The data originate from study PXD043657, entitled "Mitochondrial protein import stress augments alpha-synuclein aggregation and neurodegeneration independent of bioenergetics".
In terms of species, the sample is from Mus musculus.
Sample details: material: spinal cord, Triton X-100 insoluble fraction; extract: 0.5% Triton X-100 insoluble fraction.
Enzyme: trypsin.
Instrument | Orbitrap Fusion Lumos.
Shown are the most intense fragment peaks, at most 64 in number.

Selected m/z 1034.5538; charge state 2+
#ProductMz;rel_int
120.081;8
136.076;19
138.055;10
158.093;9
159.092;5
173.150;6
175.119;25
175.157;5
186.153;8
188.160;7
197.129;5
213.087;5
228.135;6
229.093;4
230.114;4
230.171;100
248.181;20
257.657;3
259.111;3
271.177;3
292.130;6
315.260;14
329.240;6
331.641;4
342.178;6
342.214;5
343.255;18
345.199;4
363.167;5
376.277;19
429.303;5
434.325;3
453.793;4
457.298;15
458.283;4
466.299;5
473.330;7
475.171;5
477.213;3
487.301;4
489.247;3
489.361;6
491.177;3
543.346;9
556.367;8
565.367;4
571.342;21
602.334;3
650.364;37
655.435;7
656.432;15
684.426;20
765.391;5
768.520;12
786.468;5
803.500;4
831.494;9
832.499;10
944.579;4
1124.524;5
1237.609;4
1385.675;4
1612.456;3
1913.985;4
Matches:
#1 (tmt)-LNNLFITEEDYQALR (confidence 99%)
Modified residues: a TMT 6/10/11-plex tag on the N-terminus | Chemical formula: C90[13C]4H147N22[15N]O29 | Mass error: +4.4 ppm | Explained intensity: 64% | Cleavages seen: 10 of 14 | Neutral mass: 2067.093 Da | Stretches of unproven order: T7-E9, Q12-L14
Peak annotations:
- intact tag, 230.171
- y5, 650.364
- y1, 175.119
- b3, 571.342
- b4, 684.426
- imm(Y), 136.076
- b1, 343.255
- b2, 457.298
- a4, 656.432
- a1, 315.260
- b5 iso1, 832.499
- b5, 831.494
- y1-NH3, 158.093
- a3, 543.346
- imm(F), 120.081
- internal NNL, 342.178
- a2, 429.303
- internal TEED, 475.171
- y3-NH3, 342.214
- internal YQA, 363.167
- y9, 1124.524
- y6, 765.391
- a5, 803.500
- y10, 1237.609
- b6, 944.579
- y4, 487.301
- internal NNLF, 489.247
- y2-NH3, 271.177